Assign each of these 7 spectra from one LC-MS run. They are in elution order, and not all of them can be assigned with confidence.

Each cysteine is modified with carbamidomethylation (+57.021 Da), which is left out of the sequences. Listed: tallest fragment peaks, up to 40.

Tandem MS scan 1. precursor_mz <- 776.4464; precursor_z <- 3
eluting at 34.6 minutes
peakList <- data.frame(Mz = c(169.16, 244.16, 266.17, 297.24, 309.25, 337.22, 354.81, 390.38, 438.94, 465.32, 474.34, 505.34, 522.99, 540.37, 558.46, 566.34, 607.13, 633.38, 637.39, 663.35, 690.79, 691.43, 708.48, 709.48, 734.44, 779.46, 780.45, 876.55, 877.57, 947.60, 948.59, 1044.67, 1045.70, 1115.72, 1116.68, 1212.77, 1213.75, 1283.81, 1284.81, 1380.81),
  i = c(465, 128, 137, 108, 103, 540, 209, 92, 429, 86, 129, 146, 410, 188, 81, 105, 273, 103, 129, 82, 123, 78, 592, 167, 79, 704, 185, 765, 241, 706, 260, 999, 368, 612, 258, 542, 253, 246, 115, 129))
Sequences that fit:
* (fo)-KPVAAAAAAPAPAPAPAPAPAPAKPK: 80%
Peak identities:
m/z 244.16: y2
m/z 540.37: y5
m/z 566.34: b6
m/z 637.39: b7
m/z 354.81: b8++ or y7++
m/z 390.38: b9++ or y8++
m/z 438.94: b10++ or y9++
m/z 474.34: b11++ or y10++
m/z 522.99: b12++ or y11++
m/z 558.46: b13++ or y12++
m/z 607.13: y13++ or b14++
m/z 633.38: b15-H2O++ or y14-H2O++
m/z 690.79: b16++ or y15++
m/z 708.48: y7 or b8
m/z 779.46: b9 or y8
m/z 876.55: y9 or b10
m/z 947.60: y10 or b11
m/z 1044.67: y11 or b12
m/z 1115.72: y12 or b13
m/z 1212.77: y13 or b14
m/z 1283.81: y14 or b15
m/z 1380.81: y15 or b16

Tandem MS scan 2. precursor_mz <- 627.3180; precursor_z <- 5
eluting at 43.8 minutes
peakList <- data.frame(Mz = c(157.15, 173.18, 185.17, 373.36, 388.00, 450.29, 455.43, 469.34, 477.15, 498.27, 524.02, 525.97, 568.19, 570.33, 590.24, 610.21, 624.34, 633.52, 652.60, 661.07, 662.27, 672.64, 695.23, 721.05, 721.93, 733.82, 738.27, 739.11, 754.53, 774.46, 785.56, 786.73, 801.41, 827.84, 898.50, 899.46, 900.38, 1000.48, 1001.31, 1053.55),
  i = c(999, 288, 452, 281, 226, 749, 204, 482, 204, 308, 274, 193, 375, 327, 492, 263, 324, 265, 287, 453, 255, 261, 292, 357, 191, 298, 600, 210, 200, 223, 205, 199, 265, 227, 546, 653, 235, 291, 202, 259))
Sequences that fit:
* ALSDHHIYLEGTLLKPNMVTPGHACTQ(deam)K: 85%
Chemical formula: C137H218N38O42S2; Bond coverage: 9 of 27; Protein match: Fructose-bisphosphate aldolase A (ALDOA, P04075); Taxon: Homo sapiens
Peak identities:
m/z 373.36: y6++
m/z 899.46: y8
m/z 450.29: y8++
m/z 1000.48: y9
m/z 785.56: y14++
m/z 524.02: y14+++
m/z 898.50: y16++
m/z 695.23: y19+++
m/z 185.17: b2
m/z 774.46: b7
m/z 388.00: b7++
m/z 469.34: b8++
m/z 525.97: b9++
m/z 157.15: a2
m/z 590.24: b10++ or y5-H2O
m/z 900.38: y8 M+1
m/z 1001.31: y9 M+1

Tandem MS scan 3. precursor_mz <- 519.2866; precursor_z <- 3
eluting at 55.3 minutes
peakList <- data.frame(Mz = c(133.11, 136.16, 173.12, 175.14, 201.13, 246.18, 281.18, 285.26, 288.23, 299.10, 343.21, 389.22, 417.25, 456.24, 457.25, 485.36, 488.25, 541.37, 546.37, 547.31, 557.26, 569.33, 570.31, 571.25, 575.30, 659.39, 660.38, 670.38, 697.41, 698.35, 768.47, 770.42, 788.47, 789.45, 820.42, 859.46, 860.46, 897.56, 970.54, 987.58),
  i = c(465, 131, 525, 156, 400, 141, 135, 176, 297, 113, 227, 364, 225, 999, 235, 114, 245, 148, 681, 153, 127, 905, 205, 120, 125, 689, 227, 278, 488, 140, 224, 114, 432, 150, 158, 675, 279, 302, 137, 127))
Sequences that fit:
* RAN(deam)LLQAEIEELR: 90%
Chemical formula: C66H114N20O23; Bond coverage: 10 of 12
Peak identities:
m/z 175.14: y1
m/z 288.23: y2
m/z 417.25: y3
m/z 546.37: y4
m/z 659.39: y5
m/z 788.47: y6
m/z 859.46: y7
m/z 987.58: y8
m/z 343.21: b3
m/z 456.24: b4
m/z 569.33: b5
m/z 285.26: b5++
m/z 697.41: b6
m/z 768.47: b7
m/z 897.56: b8
m/z 770.42: y6-H2O
m/z 970.54: y8-NH3
m/z 485.36: y8-H2O++
m/z 541.37: a5
m/z 457.25: b4 M+1
m/z 547.31: y4 M+1
m/z 660.38: y5 M+1
m/z 698.35: b6 M+1
m/z 789.45: y6 M+1
m/z 860.46: y7 M+1

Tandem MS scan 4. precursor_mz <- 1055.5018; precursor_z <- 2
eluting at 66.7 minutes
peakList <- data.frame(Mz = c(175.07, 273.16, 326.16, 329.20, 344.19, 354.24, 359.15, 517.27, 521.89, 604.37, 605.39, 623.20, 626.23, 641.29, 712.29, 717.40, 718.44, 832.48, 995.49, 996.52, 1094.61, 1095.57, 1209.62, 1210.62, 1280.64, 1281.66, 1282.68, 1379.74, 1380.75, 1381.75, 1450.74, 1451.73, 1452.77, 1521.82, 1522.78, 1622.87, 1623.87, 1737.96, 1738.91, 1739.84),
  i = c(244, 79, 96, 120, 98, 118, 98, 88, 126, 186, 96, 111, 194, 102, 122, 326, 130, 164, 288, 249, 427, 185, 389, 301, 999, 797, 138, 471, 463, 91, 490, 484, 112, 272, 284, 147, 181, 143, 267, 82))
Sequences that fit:
* GTGGVDTAAVADVYDISNIDR picked at isotope +1: 30%
Peak identities:
m/z 175.07: y1
m/z 517.27: y4
m/z 604.37: y5
m/z 717.40: y6
m/z 832.48: y7
m/z 995.49: y8
m/z 1094.61: y9
m/z 1209.62: y10
m/z 1280.64: y11
m/z 1379.74: y12
m/z 1450.74: y13
m/z 1521.82: y14
m/z 1622.87: y15
m/z 1737.96: y16
m/z 354.24: b5-H2O
m/z 641.29: b8-H2O
m/z 712.29: b9-H2O
m/z 344.19: a5
m/z 718.44: y6 M+1
m/z 1095.57: y9 M+1
m/z 1210.62: y10 M+1
m/z 1281.66: y11 M+1
m/z 1380.75: y12 M+1
m/z 1451.73: y13 M+1
m/z 1522.78: y14 M+1
m/z 1623.87: y15 M+1

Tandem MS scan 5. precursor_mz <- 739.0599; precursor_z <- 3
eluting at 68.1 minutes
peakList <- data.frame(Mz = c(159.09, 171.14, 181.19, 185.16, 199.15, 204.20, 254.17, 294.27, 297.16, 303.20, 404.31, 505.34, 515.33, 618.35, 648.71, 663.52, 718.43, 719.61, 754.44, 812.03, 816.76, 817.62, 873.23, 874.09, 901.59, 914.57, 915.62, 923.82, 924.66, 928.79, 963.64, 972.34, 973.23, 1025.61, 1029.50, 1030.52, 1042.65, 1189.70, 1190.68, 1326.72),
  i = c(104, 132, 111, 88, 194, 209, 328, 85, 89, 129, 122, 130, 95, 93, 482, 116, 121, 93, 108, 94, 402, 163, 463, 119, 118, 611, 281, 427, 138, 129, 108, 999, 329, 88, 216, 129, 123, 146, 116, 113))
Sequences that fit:
* ASLPTLGFTHFQPAQLTTVGK picked at isotope +1: 30%
Peak identities:
m/z 204.20: y2
m/z 303.20: y3
m/z 404.31: y4
m/z 505.34: y5
m/z 618.35: y6
m/z 914.57: y9
m/z 1042.65: y10
m/z 1189.70: y11
m/z 1326.72: y12
m/z 816.76: y15++
m/z 873.23: y16++
m/z 923.82: y17++
m/z 972.34: y18++
m/z 648.71: y18+++
m/z 159.09: b2
m/z 185.16: b4++
m/z 1025.61: b10
m/z 254.17: b3-H2O
m/z 915.62: y9 M+1
m/z 1190.68: y11 M+1

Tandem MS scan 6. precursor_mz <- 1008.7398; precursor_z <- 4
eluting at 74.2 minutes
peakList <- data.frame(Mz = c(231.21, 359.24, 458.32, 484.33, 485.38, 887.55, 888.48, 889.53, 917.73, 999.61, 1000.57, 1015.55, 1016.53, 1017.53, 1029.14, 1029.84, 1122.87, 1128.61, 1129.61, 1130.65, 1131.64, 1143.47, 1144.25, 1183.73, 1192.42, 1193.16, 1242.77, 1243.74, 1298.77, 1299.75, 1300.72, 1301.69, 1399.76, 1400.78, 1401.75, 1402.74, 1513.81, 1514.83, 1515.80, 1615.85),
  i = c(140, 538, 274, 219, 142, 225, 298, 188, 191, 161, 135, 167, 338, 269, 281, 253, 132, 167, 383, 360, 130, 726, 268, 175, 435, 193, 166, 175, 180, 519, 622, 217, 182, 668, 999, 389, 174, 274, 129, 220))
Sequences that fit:
* DDQVFPMNPPKYDKIEDMAMMTHLHEPAVLYNLK picked at isotope +1: 65%
* DDQVFPMN(deam)PPKYDKIEDMAMMTHLHEPAVLYNLK: 5%
Either deamidation, or the instrument picked a heavier isotope.
Peak identities (top candidate):
m/z 917.73: y8
m/z 1242.77: y21++
m/z 1029.14: y26+++
m/z 1192.42: y30+++
m/z 231.21: b2
m/z 359.24: b3
m/z 458.32: b4
m/z 1299.75: b22++
m/z 1016.53: a9 or b17++
m/z 1183.73: y10 or b20++

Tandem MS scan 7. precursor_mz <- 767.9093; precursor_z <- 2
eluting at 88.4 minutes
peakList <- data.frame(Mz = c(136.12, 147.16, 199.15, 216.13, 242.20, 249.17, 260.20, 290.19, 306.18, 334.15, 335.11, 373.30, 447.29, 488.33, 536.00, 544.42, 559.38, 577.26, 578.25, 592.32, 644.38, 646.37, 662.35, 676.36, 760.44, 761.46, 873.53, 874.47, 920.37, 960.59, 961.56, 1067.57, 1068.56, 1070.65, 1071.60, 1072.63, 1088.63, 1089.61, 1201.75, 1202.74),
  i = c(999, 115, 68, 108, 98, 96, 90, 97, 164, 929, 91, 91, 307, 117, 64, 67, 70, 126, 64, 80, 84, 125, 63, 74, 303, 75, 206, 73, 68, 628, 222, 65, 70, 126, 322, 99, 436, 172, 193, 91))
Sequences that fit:
* (fo)-AAYLQSLNSADLLK: 85%
Chemical formula: C68H111N17O23; Bond coverage: 11 of 13
Peak identities:
m/z 147.16: y1
m/z 260.20: y2
m/z 373.30: y3
m/z 488.33: y4
m/z 559.38: y5
m/z 646.37: y6
m/z 760.44: y7
m/z 873.53: y8
m/z 960.59: y9
m/z 1088.63: y10
m/z 1201.75: y11
m/z 334.15: b3
m/z 447.29: b4
m/z 662.35: b6
m/z 242.20: y2-H2O
m/z 1070.65: y10-H2O
m/z 1071.60: y10-NH3
m/z 536.00: y10-H2O++
m/z 592.32: y11-H2O++
m/z 644.38: b6-H2O
m/z 306.18: a3
m/z 136.12: immonium Y
m/z 761.46: y7 M+1
m/z 874.47: y8 M+1
m/z 961.56: y9 M+1
m/z 1072.63: y10-NH3 M+1
m/z 1089.61: y10 M+1
m/z 1202.74: y11 M+1

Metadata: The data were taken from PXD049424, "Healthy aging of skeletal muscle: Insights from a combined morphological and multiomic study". The sample analysed here came from Homo sapiens. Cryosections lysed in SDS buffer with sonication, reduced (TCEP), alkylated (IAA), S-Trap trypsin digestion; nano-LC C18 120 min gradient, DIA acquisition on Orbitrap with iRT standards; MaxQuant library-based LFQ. Conditions of this sample: material: skeletal muscle biopsy; clinical group: healthy (no neuromuscular disorder); extract: whole tissue protein lysate, tryptic digest. The digest was prepared with trypsin. Acquisition details: instrument Orbitrap Fusion Lumos, fragmentation HCD. MS2 resolution: low (0.5 m/z tolerance).